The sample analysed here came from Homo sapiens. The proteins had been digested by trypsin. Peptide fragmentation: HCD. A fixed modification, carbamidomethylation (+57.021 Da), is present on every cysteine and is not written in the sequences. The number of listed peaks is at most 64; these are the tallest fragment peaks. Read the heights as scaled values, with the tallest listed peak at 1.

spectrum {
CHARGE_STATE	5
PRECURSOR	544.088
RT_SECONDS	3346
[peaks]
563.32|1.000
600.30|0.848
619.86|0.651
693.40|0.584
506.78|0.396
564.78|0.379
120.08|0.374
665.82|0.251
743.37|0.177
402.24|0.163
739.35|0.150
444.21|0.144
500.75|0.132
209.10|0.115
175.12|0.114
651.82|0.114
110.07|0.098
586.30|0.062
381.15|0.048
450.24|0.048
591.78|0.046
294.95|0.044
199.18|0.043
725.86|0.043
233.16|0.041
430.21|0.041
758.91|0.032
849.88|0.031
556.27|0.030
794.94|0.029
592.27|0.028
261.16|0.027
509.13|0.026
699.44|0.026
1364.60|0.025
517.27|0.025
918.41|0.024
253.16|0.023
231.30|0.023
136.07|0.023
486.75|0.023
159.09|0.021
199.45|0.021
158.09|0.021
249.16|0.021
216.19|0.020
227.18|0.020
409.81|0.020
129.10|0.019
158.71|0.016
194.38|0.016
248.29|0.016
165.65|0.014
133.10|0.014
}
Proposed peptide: HAGDLQQHLQAMFILLRPEDNIR picked at isotope +1 (0.90)
Modified residues: none; Formula: C119H191N37O34S; Calculated mass: 2714.4075 Da; Cleavages seen: 14 of 22; Source protein: Protein phosphatase Slingshot homolog 2 (SSH2, Q76I76)
Ion assignments:
110.07  Imm-H
120.08  Imm-F
158.09  y1-NH3
175.12  y1
199.18  internal IL-CO
209.10  b2
227.18  internal IL
233.16  internal FI-CO
261.16  internal FI
381.15  b4
402.24  y3
444.21  b8++
450.24  y7++
500.75  b9++
506.78  y8++
556.27  b10-NH3++
563.32  y9++
564.78  b10++
591.78  b11-NH3++
600.30  b11++
619.86  y10++
665.82  b12++
693.40  y11++
739.35  b13++
743.37  y6
758.91  y12++